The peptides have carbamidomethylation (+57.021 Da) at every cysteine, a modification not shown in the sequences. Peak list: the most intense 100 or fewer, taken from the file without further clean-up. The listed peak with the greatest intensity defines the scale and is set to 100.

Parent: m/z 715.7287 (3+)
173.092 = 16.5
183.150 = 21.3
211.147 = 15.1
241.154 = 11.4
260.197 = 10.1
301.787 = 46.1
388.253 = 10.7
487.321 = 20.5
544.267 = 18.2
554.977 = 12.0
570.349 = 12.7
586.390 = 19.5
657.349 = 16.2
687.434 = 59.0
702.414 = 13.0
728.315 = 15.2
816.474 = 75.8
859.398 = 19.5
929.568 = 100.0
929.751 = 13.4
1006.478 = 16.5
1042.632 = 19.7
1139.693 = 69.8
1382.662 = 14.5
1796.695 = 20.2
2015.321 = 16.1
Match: TALEEISDFPLLETVVGAIK (near certain, 99%)
Backbone bonds with an ion: 13 of 19
Species: Sordaria macrospora
Cleavage: one end was not made by the enzyme
Residues whose order the peaks leave open: T1-A2, L3-E5, S7-D8, G17-A18, I19-K20
Identified fragments: 173.092 b2, 260.197 y2, 388.253 y4, 487.321 y5, 544.267 b5, 570.349 y11^2, 586.390 y6, 657.349 b6, 687.434 y7, 816.474 y8, 859.398 b8, 929.568 y9, 1006.478 b9, 1042.632 y10, 1139.693 y11

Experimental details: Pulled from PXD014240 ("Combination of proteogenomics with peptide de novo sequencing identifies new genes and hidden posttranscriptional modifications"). In terms of species, the sample is from Sordaria macrospora. Conditions of this sample: strain: R19027 (wild type); genotype: wild type; genome: PRJNA391581; material: mycelium; time: 7 days; medium: BMM liquid medium; method: trypsin digestion, pH 8. Protease used: trypsin.